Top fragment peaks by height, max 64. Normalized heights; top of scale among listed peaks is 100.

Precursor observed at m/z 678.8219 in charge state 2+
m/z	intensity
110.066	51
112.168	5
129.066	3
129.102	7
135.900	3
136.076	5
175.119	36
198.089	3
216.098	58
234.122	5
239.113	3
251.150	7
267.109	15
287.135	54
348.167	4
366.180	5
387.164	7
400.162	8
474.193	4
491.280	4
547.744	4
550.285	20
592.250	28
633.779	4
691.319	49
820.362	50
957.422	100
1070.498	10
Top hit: TNALHEVGMNDR (prob. 0.99)
Elemental formula: C54H89N19O20S; Theoretical neutral mass: 1355.6252 Da; Precursor error: +3.0 ppm; Share of listed intensity explained: 78%; Backbone bonds with an ion: 7 of 11; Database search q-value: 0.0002; Neutral mass: 1355.629 Da
Identified fragments:
* 175.119 = y1
* 592.250 = y5
* 691.319 = y6
* 820.362 = y7
* 957.422 = y8
* 1070.498 = y9
* 216.098 = b2
* 287.135 = b3
* 387.164 = y3-NH3
* 198.089 = b2-H2O
* 239.113 = int. HE-CO
* 251.150 = int. LH
* 267.109 = int. HE
* 348.167 = int. HEV-H2O
* 366.180 = int. HEV

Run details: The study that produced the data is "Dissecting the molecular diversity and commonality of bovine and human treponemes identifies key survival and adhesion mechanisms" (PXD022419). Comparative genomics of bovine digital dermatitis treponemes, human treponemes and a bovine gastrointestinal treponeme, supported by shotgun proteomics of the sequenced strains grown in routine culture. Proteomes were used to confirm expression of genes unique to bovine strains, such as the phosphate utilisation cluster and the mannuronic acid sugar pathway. The sample: organism: Treponema pedis; material: cell pellet. Cleavage enzyme: trypsin. Spectra were acquired on Q Exactive.